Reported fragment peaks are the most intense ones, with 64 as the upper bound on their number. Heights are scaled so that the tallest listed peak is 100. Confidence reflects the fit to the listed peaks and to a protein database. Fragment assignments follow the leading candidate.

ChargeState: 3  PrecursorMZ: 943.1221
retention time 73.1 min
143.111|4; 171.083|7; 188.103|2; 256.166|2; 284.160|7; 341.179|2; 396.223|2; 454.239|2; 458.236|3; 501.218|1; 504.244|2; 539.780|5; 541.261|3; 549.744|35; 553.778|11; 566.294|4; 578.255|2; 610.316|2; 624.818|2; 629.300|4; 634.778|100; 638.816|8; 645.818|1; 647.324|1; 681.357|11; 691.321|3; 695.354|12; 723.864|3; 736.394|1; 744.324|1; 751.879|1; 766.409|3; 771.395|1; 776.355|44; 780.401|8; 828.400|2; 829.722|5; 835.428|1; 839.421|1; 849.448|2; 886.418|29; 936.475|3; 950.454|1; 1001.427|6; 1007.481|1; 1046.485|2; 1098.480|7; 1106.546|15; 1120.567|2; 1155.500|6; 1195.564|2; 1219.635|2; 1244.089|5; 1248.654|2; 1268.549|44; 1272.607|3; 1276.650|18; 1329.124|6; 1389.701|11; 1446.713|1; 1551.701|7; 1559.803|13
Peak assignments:
| m/z | ion |
|---|---|
| 458.24 | y4 |
| 629.30 | y6 +GN |
| 744.32 | y7 +D |
| 1001.43 | y10 +P(+15.99)GS |
| 501.22 | y10(2+) |
| 1098.48 | y11 +P |
| 549.74 | y11(2+) |
| 1155.50 | y12 +G |
| 578.26 | y12(2+) |
| 1268.55 | y13 +P(+15.99) |
| 634.78 | y13(2+) |
| 691.32 | y14(2+) +L |
| 1551.70 | y16 +P(+15.99)G |
| 776.36 | y16(2+) |
| 1046.49 | y22(2+) |
| 1195.56 | y25(2+) +P(+15.99)GK |
| 1244.09 | y26(2+) +P |
| 1272.61 | y27(2+) +G |
| 1329.12 | y28(2+) +P(+15.99) |
| 886.42 | y28(3+) |
| 284.16 | b3 +GLP(+15.99) |
| 341.18 | b4 +G |
| 736.39 | b8 |
| 849.45 | b9 +P(+15.99) |
| 1120.57 | b12 +GVD |
| 1276.65 | b14 +GV |
| 1389.70 | b15 +P(+15.99) |
| 695.35 | b15(2+) |
| 1446.71 | b16 +G |
| 723.86 | b16(2+) |
| 1559.80 | b17 +L |
| 780.40 | b17(2+) |
| 771.40 | b17-18(2+) |
| 256.17 | a3 |
| 1248.65 | a14 |
| 396.22 | internal PP(+15.99)GK |
| 541.26 | internal P(+15.99)GVDGV |
| 566.29 | internal P(+15.99)GPP(+15.99)GK |
Possible identities:
* GLP(+15.99)GPP(+15.99)GKP(+15.99)GVDGVP(+15.99)GLP(+15.99)GPP(+15.99)GSDGNPGER (fair, 75%)
Observed mass: 2826.344 Da

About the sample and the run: Sampled organism(s): Heligmosomoides polygyrus bakeri. Protein cleavage by trypsin. Measurements were performed with LTQ Orbitrap Elite as the instrument.